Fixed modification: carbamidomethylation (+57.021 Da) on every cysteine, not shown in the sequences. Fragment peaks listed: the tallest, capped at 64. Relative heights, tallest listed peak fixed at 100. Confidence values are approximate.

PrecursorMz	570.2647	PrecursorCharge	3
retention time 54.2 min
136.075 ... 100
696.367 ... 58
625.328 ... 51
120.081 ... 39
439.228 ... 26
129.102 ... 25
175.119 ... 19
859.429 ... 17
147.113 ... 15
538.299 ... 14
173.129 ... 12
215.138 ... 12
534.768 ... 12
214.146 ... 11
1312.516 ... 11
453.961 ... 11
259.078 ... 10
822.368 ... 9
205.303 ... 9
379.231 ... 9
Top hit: ANDSEYGLYASVYTR 90%
Modifications: none | Elemental formula: C75H109N19O27 | Intensity explained: 61% | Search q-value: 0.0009 | Species: Aspergillus brasiliensis | Observed mass: 1707.772 Da | Residues the ladder does not order: A1-L8, Y13-T14
Peaks accounted for:
m/z 175.12: y1
m/z 439.23: y3
m/z 538.30: y4
m/z 625.33: y5
m/z 696.37: y6
m/z 859.43: y7
m/z 136.08: imm Y

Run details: Sample source (organism): Aspergillus brasiliensis CBS 101740. Conditions of this sample: strain: CBS 101740; material: conidia; treatment: untreated control; dose: 0 J/cm2. Proteolysis was carried out with trypsin. Source instrument: Q Exactive HF.